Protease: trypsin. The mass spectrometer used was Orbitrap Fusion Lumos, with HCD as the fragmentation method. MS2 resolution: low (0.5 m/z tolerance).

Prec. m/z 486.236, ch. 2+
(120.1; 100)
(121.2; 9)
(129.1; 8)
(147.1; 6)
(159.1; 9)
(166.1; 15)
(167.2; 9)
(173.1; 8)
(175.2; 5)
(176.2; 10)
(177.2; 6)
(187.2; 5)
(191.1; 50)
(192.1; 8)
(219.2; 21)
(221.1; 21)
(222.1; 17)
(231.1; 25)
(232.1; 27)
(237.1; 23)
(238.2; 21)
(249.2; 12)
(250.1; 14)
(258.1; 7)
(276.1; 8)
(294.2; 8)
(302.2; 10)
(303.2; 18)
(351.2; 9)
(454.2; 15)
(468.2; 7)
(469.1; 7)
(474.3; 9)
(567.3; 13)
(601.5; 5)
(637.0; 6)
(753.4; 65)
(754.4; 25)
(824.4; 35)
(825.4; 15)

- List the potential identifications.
  FAGEICGFK
Match confidence: 0.99
Alternative assignments: none found

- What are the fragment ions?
  753.4 is y7 | 191.1 is a2 | 824.4 is y8 | 754.4 is y7 iso1 | 219.2 is b2 | 454.2 is y4 | 825.4 is b8 | 567.3 is y5 | 351.2 is y3 | 129.1 is y1-18 | 276.1 is b3 | 294.2 is y2 | 258.1 is b3-18 | 147.1 is y1

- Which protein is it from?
  Isoform 2 of Calsyntenin-1 (CLSTN1, O94985-2), residues 70 to 78.

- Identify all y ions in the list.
  y1, y2, y3, y4, y5, y7 and y8.

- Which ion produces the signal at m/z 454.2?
  The identity of the m/z 454.2 peak is y4: the last 4 residues (CGFK), charge 1+.